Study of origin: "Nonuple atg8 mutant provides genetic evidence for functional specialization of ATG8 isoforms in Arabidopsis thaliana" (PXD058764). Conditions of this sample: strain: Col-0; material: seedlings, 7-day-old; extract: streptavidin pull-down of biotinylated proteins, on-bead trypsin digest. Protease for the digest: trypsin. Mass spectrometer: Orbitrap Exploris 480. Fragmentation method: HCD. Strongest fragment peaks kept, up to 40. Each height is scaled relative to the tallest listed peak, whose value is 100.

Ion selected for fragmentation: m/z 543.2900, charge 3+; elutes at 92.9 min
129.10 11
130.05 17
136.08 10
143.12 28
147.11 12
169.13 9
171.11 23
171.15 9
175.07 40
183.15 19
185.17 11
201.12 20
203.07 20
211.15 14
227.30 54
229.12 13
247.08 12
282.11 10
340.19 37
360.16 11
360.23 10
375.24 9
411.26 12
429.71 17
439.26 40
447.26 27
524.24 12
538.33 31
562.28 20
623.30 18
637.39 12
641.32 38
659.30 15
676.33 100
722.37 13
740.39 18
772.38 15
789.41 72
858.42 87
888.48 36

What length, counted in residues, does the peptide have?
The peptide is 16 residues long.

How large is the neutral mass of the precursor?
Neutral mass: 1626.848 Da; formula: (m/z − 1.00728) × 3.

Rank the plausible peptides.
DSPLEVVVLNDSGGVK - secure

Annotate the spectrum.
mz,ion
147.11,y1
360.23,y4
447.26,y5
562.28,y6
676.33,y7
789.41,y8
888.48,y9
203.07,b2
641.32,b6
740.39,b7
129.10,y1-H2O
659.30,y7-NH3
772.38,y8-NH3
282.11,b3-H2O
524.24,b5-H2O
623.30,b6-H2O
722.37,b7-H2O
175.07,a2
183.15,int PL-CO
201.12,int EV-CO
211.15,int PL
229.12,int EV
340.19,int PLE
439.26,int PLEV
538.33,int PLEVV
637.39,int PLEVVV

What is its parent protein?
Glyceraldehyde-3-phosphate dehydrogenase GAPB, chloroplastic (GAPB, P25857), residues 105 to 120 (other genes whose proteins hold it: 2).

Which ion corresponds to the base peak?
m/z 676.33 is labelled y7, which refers to the last 7 residues (NDSGGVK), charge 1+.

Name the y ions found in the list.
y1, y4, y5, y6, y7, y8 and y9.